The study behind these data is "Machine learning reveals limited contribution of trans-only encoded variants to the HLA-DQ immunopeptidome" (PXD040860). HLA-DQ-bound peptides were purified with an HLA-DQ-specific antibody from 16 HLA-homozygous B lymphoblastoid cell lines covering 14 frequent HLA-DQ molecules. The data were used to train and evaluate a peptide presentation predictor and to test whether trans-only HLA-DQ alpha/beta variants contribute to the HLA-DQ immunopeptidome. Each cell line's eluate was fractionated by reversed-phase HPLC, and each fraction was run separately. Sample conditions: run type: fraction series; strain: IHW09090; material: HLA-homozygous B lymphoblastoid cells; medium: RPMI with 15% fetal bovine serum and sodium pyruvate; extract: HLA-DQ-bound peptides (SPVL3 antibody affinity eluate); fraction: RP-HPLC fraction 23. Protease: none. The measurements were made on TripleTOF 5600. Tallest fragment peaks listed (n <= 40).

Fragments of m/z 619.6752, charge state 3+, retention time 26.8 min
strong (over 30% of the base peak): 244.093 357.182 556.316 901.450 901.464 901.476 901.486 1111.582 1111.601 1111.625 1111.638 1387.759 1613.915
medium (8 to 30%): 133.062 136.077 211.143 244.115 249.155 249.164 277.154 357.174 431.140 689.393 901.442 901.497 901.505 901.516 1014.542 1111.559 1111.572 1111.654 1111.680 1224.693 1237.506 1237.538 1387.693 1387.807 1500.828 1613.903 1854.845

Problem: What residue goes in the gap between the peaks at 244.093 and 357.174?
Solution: Difference 113.081, in line with leucine or isoleucine (L/I) (residue mass 113.084).

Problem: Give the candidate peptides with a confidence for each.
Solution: DQLIYIPLPDEKSRVA
Assignment confidence: almost certain

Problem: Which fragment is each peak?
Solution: [(689.393, "y6"), (901.476, "y8"), (1014.542, "y9"), (1111.601, "y10"), (556.316, "y10^2+"), (1224.693, "y11"), (1387.759, "y12"), (1500.828, "y13"), (1613.915, "y14"), (244.093, "b2"), (357.174, "b3"), (136.077, "imm Y")]

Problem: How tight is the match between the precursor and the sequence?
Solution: The calculated m/z equals 619.6754; accordingly, the error equals -0.3 ppm.

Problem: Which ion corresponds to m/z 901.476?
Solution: Ion y8 is the peak at m/z 901.476: the last 8 residues (PDEKSRVA), charge 1+.

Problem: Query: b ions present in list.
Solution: b2 and b3.

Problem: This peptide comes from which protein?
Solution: Transitional endoplasmic reticulum ATPase (VCP, P55072), residues 640 to 655.